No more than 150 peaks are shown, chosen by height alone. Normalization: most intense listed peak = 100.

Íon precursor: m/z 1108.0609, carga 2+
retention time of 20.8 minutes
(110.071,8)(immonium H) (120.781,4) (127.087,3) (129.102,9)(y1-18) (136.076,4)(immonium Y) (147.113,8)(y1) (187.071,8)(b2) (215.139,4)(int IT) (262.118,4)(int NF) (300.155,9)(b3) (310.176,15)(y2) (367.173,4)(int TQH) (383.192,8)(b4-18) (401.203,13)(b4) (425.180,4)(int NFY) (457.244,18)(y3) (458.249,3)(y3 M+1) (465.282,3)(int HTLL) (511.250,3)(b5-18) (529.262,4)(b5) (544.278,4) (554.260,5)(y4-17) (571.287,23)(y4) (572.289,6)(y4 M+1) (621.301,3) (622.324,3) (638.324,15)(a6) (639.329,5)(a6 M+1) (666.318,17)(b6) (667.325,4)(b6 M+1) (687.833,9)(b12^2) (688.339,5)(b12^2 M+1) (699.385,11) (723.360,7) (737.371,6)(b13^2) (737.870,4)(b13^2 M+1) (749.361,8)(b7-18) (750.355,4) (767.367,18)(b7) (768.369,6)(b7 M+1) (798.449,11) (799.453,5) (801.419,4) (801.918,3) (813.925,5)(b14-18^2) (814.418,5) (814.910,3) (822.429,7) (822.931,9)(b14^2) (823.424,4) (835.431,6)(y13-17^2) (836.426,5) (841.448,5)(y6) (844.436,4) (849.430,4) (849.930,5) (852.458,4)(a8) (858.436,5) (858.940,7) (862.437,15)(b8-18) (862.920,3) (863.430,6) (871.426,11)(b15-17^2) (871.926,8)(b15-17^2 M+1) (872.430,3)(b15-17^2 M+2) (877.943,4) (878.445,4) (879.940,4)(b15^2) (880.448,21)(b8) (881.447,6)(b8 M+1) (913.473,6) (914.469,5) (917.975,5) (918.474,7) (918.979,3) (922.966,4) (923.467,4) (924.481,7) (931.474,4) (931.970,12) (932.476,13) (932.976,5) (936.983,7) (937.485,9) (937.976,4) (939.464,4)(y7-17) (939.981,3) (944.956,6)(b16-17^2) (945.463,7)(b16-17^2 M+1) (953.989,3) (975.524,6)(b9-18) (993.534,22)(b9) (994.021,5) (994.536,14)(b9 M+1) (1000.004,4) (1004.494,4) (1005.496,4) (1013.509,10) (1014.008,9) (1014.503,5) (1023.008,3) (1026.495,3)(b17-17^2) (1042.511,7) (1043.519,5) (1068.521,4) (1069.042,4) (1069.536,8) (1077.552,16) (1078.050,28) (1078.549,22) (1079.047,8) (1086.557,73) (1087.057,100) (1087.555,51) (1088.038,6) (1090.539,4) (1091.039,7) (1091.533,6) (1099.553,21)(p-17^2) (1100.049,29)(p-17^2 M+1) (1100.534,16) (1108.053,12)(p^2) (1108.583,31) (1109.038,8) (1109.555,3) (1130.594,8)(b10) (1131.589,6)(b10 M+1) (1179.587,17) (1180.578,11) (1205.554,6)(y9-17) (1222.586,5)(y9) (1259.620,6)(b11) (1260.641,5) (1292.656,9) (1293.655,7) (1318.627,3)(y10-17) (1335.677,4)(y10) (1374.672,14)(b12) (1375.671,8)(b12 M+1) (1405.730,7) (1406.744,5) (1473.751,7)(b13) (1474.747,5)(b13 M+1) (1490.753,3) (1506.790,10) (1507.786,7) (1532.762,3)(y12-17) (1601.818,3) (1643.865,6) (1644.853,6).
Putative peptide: GEITQHTLLHEDVK(carb)NFYK [90%]
Elemental formula: C99H151N27O31 | Mass error: +0.1 ppm | Intensity explained: 42% | Cleavages seen: 16 of 17 | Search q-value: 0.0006 | Source protein: Citrate synthase (citA, Q9R339) | Position in protein: 106-123 | Organism: Streptomyces coelicolor | Neutral mass: 2214.107 Da | Residues whose order the peaks leave open: G1-E2

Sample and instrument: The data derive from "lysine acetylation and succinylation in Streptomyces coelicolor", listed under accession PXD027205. The origin of the sample is Streptomyces coelicolor. Protein digestion was performed with trypsin. Fragment spectra were generated by HCD and measured on Q Exactive HF-X.